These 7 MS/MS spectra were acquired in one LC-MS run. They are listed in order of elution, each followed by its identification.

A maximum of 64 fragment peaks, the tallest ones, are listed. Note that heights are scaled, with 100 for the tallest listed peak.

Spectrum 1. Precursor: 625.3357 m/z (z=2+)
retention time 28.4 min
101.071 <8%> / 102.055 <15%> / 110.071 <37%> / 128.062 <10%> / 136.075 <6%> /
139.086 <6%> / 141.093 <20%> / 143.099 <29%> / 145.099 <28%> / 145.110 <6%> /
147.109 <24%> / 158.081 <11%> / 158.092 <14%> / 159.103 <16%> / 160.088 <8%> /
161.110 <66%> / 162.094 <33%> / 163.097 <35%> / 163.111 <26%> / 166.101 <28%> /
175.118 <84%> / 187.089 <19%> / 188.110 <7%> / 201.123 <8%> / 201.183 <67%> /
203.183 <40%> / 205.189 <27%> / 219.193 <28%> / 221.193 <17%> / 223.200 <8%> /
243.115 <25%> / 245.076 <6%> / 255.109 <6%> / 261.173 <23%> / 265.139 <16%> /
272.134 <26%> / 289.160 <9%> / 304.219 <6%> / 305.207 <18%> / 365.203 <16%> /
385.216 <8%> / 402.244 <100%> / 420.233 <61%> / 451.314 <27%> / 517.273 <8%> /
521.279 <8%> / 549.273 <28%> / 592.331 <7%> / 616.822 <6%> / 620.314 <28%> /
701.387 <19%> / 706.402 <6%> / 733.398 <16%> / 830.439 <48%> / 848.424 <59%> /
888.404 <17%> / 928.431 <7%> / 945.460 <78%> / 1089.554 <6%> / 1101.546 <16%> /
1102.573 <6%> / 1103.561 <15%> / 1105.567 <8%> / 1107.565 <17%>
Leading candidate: [+304.2054]-DEALDLNR
Assignment confidence: 99%
Ions assigned: y1+ 175.118 | y2+ 289.160 | y3+ 402.244 | y4+ 517.273 | y6+ 701.387 | y7+ 830.439 | b1+ 420.233 | b2+ 549.273 | b3+ 620.314 | b4+ 733.398 | b5+ 848.424 | y1-NH3+ 158.092 | y2-NH3+ 272.134 | y3-NH3+ 385.216 | a2+ 521.279 | a3+ 592.331 | parent-NH3++ 616.822 | imm E 102.055

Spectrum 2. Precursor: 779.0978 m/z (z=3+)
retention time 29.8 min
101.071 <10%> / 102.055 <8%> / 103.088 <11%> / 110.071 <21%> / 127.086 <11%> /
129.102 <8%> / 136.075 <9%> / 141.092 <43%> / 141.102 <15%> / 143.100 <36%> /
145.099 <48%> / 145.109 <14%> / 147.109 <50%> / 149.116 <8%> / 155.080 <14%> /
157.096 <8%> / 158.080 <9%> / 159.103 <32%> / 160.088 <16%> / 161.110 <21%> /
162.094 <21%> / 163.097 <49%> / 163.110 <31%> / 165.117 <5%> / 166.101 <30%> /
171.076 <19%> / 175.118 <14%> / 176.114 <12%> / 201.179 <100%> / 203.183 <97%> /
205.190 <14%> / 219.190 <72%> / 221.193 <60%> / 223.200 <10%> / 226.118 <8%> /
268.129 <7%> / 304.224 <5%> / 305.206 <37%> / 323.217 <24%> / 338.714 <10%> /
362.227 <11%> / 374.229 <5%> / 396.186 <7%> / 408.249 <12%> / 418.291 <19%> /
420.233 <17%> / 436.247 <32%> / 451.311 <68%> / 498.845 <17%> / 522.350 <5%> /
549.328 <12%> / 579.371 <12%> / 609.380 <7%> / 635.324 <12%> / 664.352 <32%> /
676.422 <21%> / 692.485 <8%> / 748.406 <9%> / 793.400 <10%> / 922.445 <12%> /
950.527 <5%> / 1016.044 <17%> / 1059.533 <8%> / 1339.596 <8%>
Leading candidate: [+304.2054]-MLDEESQSDLK[+304.2054]K[+304.2054]
Assignment confidence: 90%
Ions assigned: y1+ 451.311 | y3++ 498.845 | y11++ 950.527 | b1+ 436.247 | b2+ 549.328 | b3+ 664.352 | b4+ 793.400 | b5+ 922.445 | b9+ 1339.596 | a1+ 408.249 | imm Q 101.071 | imm E 102.055

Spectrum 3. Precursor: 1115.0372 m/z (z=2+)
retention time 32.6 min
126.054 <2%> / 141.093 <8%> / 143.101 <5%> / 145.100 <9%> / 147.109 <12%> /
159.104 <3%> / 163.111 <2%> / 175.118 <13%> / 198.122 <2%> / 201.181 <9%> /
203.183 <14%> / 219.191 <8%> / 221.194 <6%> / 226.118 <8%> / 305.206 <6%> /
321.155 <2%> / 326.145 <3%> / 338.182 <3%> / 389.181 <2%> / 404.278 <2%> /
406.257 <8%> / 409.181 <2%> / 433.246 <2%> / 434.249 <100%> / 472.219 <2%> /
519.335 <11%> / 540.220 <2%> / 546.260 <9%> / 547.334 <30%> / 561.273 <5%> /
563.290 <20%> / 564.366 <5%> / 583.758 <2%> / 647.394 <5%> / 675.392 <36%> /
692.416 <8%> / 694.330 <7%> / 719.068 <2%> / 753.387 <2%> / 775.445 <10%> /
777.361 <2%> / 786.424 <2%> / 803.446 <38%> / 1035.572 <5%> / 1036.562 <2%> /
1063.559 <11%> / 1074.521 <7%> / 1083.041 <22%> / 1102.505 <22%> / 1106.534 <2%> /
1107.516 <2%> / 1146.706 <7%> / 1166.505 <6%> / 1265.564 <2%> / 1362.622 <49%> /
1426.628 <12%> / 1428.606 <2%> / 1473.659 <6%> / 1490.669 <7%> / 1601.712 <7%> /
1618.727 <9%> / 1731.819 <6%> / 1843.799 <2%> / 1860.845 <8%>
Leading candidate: [+304.2054]-EIQQPYPNNM[+15.9949]MPQYR
Assignment confidence: 95%
Ions assigned: y1+ 175.118 | y2+ 338.182 | y4+ 563.290 | y5+ 694.330 | y9+ 1166.505 | y9++ 583.758 | y11+ 1426.628 | b1+ 434.249 | b2+ 547.334 | b3+ 675.392 | b4+ 803.446 | b6+ 1063.559 | y2-NH3+ 321.155 | y4-NH3+ 546.260 | y6-CH4SO+ 777.361 | y9-CH4SO+ 1102.505 | y10-CH4SO+ 1265.564 | y11-CH4SO+ 1362.622 | y12-CH4SO+ 1490.669 | y13-CH4SO+ 1618.727 | y14-CH4SO+ 1731.819 | b4-NH3+ 786.424 | a1+ 406.257 | a2+ 519.335 | a3+ 647.394 | a6+ 1035.572 | parent-CH4SO++ 1083.041 | parent-NH3++ 1106.534 | int. QP-CO 198.122 | int. QP 226.118 | int. PNN 326.145 | int. QPY 389.181 | int. PYPN 472.219

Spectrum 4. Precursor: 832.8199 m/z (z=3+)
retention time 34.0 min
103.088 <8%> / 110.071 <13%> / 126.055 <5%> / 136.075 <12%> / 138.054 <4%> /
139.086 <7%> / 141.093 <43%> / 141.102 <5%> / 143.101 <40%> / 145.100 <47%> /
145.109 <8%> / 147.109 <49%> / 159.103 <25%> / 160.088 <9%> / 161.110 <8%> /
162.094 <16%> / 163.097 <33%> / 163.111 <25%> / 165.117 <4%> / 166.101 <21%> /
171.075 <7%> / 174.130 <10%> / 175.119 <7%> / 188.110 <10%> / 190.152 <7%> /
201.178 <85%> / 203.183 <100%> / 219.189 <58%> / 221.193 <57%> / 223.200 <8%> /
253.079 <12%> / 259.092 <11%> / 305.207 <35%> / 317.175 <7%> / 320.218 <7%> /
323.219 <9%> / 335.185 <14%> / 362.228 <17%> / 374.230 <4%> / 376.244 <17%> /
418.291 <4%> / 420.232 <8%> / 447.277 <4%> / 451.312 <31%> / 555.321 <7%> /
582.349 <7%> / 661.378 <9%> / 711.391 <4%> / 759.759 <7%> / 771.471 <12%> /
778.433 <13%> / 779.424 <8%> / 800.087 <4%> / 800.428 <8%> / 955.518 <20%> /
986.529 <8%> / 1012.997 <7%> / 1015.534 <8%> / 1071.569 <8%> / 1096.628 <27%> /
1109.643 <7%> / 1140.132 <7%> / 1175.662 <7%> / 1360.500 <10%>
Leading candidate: [+304.2054]-GK[+304.2054]WEK[+304.2054]PFEMK[+304.2054]
Assignment confidence: 90%
Ions assigned: y1+ 451.312 | y2+ 582.349 | y3+ 711.391 | y5+ 955.518 | b1+ 362.228 | b4+ 1109.643 | b4++ 555.321 | b5++ 771.471 | whole tag 305.207

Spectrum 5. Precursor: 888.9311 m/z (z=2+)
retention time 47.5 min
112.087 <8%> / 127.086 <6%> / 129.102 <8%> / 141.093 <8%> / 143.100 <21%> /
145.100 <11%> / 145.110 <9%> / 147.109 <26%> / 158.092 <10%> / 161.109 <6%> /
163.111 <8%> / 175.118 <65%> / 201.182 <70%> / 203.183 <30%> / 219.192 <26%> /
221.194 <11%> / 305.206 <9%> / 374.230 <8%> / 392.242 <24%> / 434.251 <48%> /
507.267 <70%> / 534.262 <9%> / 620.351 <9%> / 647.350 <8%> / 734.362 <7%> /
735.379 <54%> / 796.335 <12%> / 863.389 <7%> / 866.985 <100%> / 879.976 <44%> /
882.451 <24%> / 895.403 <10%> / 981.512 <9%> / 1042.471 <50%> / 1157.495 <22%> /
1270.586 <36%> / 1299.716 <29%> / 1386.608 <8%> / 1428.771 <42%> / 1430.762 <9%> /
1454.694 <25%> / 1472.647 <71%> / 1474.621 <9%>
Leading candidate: [+304.2054]-SDIDFVC[+45.9877]LSNTGR
Assignment confidence: 99%
Ions assigned: y1+ 175.118 | y5+ 534.262 | y6+ 647.350 | y7+ 796.335 | y8+ 895.403 | y9+ 1042.471 | y10+ 1157.495 | y11+ 1270.586 | b1+ 392.242 | b2+ 507.267 | b3+ 620.351 | b4+ 735.379 | b5+ 882.451 | b6+ 981.512 | y1-NH3+ 158.092 | imm R-NH3 112.087

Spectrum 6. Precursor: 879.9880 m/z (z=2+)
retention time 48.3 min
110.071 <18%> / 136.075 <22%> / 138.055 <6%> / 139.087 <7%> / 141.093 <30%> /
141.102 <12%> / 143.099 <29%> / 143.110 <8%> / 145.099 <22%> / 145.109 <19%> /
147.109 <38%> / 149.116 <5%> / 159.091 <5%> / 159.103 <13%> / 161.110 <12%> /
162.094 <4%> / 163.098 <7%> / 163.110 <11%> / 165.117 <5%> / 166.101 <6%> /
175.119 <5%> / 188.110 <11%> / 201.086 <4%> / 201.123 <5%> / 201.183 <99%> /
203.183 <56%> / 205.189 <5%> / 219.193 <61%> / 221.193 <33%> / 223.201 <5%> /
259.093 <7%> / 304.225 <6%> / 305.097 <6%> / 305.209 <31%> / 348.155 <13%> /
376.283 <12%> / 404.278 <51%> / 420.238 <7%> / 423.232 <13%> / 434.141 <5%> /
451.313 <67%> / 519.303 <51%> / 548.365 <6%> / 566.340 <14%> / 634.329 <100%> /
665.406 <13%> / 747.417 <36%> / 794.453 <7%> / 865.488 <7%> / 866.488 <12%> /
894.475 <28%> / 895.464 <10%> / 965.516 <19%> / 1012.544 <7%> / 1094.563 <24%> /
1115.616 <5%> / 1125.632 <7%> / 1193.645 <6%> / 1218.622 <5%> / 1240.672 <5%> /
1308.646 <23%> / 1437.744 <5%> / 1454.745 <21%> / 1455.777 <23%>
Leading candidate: [+304.2054]-VDDIFAEVDK[+304.2054]
Assignment confidence: 99%
Ions assigned: y1+ 451.313 | y2+ 566.340 | y3+ 665.406 | y4+ 794.453 | y5+ 865.488 | y6+ 1012.544 | y7+ 1125.632 | y8+ 1240.672 | b1+ 404.278 | b2+ 519.303 | b3+ 634.329 | b4+ 747.417 | b5+ 894.475 | b6+ 965.516 | b7+ 1094.563 | b8+ 1193.645 | b9+ 1308.646 | a1+ 376.283 | a5+ 866.488 | int. FAE 348.155 | whole tag 305.209

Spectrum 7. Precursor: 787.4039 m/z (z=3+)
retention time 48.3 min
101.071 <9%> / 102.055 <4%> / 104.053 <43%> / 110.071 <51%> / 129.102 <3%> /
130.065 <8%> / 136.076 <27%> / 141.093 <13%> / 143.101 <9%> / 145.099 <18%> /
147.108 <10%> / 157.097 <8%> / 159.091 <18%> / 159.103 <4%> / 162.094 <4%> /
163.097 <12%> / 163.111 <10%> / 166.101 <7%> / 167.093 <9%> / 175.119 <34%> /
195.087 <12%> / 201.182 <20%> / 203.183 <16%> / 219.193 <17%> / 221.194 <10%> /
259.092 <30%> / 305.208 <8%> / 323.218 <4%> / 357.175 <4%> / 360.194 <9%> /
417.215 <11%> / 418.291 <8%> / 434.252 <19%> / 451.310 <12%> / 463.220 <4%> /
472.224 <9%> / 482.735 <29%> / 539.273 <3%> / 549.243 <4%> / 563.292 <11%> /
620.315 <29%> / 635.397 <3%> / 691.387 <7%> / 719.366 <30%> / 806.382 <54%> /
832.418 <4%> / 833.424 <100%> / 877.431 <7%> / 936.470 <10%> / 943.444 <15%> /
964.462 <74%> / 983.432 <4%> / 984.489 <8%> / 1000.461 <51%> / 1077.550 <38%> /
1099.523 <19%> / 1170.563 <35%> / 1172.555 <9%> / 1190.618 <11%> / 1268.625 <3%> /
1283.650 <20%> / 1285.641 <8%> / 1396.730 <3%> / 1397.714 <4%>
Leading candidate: [+304.2054]-EEGVNMIIAVGHSGIQMDR
Assignment confidence: 99%
Ions assigned: y1+ 175.119 | y4+ 549.243 | y7+ 806.382 | y8+ 943.444 | y8++ 472.224 | y9+ 1000.461 | y10+ 1099.523 | y11+ 1170.563 | y12+ 1283.650 | y13+ 1396.730 | b1+ 434.252 | b2+ 563.292 | b3+ 620.315 | b5+ 833.424 | b6+ 964.462 | b7+ 1077.550 | b8+ 1190.618 | y8-H2O++ 463.220 | y9-NH3+ 983.432 | a6+ 936.470 | int. GV-CO 129.102 | int. GV 157.097 | int. GH-CO 167.093 | int. GH 195.087 | imm Q 101.071 | imm E 102.055 | imm M 104.053 | imm H 110.071

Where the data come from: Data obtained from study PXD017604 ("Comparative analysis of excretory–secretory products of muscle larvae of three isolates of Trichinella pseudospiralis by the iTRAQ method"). The sample was taken from Trichinella pseudospiralis. ES proteins digested enzymatically, labelled with iTRAQ (113/117 USA, 114/118 AUS, 115/119 RUS), pooled and fractionated; LC-MS/MS on Q Exactive. The sample: material: excretory-secretory products of muscle larvae; time: muscle larva stage; isolates mixed: USA, Australia, Russia (2 channels each). Peptides were produced with trypsin as the protease. Instrument | Q Exactive.